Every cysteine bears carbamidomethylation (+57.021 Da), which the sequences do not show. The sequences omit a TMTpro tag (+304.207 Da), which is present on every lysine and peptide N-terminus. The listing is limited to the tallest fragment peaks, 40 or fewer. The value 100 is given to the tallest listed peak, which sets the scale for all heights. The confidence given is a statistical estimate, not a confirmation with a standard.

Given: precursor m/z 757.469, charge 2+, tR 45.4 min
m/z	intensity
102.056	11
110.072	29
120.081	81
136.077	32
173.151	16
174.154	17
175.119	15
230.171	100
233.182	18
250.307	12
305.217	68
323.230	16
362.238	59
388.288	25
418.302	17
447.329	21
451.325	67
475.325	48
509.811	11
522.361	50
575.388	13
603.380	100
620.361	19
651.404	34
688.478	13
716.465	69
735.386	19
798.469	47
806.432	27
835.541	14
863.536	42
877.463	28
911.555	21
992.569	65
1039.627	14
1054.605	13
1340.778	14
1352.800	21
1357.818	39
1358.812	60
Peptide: GLQLFEAK [99%]
Calculated monoisotopic mass: 1512.9161 Da; Bond coverage: 7 of 7; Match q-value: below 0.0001; Taxon: Mus musculus; Stretches of unproven order: none
Peak assignments:
102.056	11	E immonium
110.072	29	?
120.081	81	F immonium
136.077	32	?
173.151	16	?
174.154	17	?
175.119	15	?
230.171	100	?
233.182	18	?
250.307	12	?
305.217	68	intact tag
323.230	16	?
362.238	59	b1
388.288	25	?
418.302	17	?
447.329	21	a2
451.325	67	y1
475.325	48	b2
509.811	11	?
522.361	50	y2
575.388	13	a3
603.380	100	b3
620.361	19	?
651.404	34	y3
688.478	13	?
716.465	69	b4
735.386	19	?
798.469	47	y4
806.432	27	?
835.541	14	a5
863.536	42	b5
877.463	28	?
911.555	21	y5
992.569	65	b6
1039.627	14	y6
1054.605	13	?
1340.778	14	?
1352.800	21	?
1357.818	39	?
1358.812	60	?

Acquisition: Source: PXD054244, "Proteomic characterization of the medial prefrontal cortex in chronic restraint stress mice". Source organism: Mus musculus. Experimental condition: material: medial prefrontal cortex. Cleaved with trypsin. The spectra were recorded on Orbitrap Fusion Lumos.